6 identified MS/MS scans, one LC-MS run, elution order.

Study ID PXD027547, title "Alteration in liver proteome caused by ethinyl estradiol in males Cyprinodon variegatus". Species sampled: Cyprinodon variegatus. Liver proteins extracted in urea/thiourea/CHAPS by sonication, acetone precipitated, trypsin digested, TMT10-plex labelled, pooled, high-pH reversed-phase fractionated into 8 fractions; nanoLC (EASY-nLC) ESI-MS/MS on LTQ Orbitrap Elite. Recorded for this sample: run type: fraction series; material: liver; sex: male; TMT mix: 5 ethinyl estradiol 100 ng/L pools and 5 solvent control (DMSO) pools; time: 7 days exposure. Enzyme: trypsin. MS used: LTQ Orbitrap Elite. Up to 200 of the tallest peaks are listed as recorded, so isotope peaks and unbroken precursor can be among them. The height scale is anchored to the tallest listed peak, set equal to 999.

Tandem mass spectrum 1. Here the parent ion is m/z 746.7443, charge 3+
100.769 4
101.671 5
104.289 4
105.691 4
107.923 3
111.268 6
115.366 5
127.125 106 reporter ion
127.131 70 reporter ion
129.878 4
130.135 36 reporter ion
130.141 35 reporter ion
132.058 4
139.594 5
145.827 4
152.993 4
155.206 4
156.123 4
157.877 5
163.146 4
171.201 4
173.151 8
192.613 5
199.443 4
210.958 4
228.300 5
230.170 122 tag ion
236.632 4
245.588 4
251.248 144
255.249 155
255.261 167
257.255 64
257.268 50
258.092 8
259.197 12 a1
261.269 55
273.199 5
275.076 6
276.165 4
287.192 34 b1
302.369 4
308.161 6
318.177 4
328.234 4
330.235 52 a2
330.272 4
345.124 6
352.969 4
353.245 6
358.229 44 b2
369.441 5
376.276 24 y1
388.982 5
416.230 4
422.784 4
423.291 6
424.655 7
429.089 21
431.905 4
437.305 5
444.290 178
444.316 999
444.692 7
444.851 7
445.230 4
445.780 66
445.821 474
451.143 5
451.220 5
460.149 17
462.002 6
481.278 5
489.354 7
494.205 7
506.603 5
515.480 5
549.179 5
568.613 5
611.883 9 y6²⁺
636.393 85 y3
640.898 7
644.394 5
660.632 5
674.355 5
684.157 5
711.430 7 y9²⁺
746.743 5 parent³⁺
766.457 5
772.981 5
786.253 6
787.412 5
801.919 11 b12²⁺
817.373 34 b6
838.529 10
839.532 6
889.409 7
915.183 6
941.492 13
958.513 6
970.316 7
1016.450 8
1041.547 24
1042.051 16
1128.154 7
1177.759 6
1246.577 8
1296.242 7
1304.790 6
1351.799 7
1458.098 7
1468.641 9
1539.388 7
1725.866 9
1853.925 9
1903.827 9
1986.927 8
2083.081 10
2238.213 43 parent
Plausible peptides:
  (tmt)-GAPC(cam)SDAAGTQK(tmt)PYK(tmt) [90%]
Modified residues: a TMT 6/10/11-plex tag on the N-terminus, carbamidomethylation on C4, a TMT 6/10/11-plex tag on K12 and a TMT 6/10/11-plex tag on K15 | Intensity explained: 20% | Organism: Cyprinodon variegatus | Precursor neutral mass: 2237.211 Da

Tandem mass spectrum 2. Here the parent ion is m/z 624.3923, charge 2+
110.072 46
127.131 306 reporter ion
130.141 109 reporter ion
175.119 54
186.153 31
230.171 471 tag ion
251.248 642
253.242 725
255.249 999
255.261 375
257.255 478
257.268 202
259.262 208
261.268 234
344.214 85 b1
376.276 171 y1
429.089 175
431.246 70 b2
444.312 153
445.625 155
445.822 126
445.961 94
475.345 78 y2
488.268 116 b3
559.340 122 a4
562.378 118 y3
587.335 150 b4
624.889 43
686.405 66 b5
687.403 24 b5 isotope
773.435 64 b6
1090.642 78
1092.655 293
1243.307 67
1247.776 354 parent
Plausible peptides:
  (tmt)-NSGVVSVK(tmt) [90%]
Modified residues: a TMT 6/10/11-plex tag on the N-terminus and a TMT 6/10/11-plex tag on K8 | Intensity explained: 31% | Precursor neutral mass: 1246.770 Da

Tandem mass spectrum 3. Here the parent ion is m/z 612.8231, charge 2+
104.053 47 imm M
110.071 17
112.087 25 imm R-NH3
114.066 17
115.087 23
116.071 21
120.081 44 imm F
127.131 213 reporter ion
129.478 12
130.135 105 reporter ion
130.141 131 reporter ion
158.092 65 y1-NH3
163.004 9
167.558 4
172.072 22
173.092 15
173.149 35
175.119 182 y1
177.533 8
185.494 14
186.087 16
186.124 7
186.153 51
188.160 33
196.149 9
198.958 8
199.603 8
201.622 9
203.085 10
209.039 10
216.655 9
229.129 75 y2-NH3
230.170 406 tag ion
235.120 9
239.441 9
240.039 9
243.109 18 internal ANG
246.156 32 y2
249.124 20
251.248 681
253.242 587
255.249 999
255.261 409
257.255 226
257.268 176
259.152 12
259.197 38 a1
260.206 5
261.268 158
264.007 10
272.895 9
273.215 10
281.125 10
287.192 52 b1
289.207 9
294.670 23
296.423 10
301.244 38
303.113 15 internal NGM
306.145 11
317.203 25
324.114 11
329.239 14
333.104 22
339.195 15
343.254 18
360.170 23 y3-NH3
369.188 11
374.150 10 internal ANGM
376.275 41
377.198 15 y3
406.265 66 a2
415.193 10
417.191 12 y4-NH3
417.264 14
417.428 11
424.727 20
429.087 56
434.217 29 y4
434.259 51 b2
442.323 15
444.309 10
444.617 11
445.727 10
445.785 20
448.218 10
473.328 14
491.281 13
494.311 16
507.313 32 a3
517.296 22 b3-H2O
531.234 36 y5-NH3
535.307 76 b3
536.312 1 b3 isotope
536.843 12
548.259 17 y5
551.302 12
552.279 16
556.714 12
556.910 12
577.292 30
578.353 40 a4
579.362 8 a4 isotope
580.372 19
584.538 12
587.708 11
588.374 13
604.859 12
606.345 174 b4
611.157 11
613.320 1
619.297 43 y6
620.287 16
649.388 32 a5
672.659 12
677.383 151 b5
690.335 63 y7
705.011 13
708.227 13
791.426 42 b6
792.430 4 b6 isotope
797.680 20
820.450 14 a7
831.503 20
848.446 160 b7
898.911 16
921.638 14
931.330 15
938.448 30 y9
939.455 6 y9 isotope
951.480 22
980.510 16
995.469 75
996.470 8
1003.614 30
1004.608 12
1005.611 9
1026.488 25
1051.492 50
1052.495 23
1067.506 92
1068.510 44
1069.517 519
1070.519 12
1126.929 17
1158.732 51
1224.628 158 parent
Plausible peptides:
  (tmt)-GFTAANGMAR [99%]
Modified residues: a TMT 6/10/11-plex tag on the N-terminus | Intensity explained: 33% | Organism: Cyprinodon variegatus | Precursor neutral mass: 1223.632 Da

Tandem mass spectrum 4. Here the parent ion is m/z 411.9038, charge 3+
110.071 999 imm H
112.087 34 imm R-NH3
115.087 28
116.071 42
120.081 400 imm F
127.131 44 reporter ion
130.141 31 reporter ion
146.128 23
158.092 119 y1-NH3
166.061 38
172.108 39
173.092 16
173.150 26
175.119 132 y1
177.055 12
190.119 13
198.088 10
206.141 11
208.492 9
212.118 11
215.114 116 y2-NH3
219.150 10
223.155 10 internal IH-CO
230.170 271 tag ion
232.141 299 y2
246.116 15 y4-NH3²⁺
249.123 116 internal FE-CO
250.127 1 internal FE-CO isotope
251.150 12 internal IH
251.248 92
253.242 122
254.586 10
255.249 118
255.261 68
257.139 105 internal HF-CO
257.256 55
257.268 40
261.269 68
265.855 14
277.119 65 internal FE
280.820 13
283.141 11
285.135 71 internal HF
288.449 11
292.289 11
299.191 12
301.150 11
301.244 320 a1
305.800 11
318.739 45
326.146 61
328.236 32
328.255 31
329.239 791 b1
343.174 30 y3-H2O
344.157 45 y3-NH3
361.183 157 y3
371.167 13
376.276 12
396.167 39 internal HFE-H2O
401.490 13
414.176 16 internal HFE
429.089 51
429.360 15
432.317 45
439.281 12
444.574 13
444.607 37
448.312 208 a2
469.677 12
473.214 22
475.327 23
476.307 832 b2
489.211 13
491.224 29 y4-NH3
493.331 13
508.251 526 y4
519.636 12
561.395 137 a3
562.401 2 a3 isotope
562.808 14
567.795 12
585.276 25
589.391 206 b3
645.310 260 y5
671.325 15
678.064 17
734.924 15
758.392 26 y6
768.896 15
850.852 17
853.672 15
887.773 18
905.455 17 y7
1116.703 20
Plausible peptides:
  (tmt)-VFIHFEGR [99%]
Modified residues: a TMT 6/10/11-plex tag on the N-terminus | Intensity explained: 80% | Organism: Cyprinodon variegatus | Precursor neutral mass: 1232.690 Da

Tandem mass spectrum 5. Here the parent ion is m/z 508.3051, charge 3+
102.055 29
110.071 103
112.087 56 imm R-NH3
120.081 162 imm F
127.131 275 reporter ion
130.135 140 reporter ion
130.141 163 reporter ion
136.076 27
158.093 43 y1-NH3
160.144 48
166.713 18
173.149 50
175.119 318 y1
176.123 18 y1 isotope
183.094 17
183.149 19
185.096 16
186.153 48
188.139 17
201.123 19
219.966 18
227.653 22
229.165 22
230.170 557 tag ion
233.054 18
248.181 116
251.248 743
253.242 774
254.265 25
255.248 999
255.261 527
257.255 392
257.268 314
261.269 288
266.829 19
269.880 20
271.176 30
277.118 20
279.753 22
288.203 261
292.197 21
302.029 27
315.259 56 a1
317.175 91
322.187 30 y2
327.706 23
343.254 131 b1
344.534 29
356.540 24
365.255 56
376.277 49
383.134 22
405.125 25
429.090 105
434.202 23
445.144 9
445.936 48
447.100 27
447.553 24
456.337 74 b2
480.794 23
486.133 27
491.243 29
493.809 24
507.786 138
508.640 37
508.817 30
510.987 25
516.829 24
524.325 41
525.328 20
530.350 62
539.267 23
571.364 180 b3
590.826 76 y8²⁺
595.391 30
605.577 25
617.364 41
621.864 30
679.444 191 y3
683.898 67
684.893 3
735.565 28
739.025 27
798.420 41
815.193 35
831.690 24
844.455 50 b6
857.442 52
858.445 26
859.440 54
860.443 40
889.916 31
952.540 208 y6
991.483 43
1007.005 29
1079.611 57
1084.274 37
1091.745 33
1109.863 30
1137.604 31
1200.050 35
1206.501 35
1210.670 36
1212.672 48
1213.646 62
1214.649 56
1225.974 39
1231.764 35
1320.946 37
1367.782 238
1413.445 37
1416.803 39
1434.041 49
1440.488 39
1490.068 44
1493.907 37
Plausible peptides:
  (tmt)-LLDTGDK(tmt)FR [98%]
Modified residues: a TMT 6/10/11-plex tag on the N-terminus and a TMT 6/10/11-plex tag on K7 | Intensity explained: 26% | Precursor neutral mass: 1521.893 Da

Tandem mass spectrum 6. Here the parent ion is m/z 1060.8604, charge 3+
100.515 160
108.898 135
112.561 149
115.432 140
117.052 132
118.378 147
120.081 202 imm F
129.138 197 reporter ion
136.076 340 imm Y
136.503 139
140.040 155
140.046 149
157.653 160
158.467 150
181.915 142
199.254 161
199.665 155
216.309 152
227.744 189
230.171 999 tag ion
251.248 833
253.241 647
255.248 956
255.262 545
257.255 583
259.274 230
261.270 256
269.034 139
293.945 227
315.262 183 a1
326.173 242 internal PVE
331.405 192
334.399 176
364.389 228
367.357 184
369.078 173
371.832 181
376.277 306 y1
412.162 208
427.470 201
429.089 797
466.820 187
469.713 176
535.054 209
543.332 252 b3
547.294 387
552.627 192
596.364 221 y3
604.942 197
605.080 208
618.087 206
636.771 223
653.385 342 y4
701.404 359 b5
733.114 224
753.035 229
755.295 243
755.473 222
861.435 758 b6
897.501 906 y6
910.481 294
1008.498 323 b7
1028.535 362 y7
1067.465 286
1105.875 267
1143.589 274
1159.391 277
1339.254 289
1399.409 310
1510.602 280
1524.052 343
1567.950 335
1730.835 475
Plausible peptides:
  (tmt)-LEAGTC(cam)FINNYNNSPVEMPFGGYK(tmt) [90%]
Modified residues: a TMT 6/10/11-plex tag on the N-terminus, carbamidomethylation on C6 and a TMT 6/10/11-plex tag on K24 | Intensity explained: 28% | Organism: Cyprinodon variegatus | Precursor neutral mass: 3179.559 Da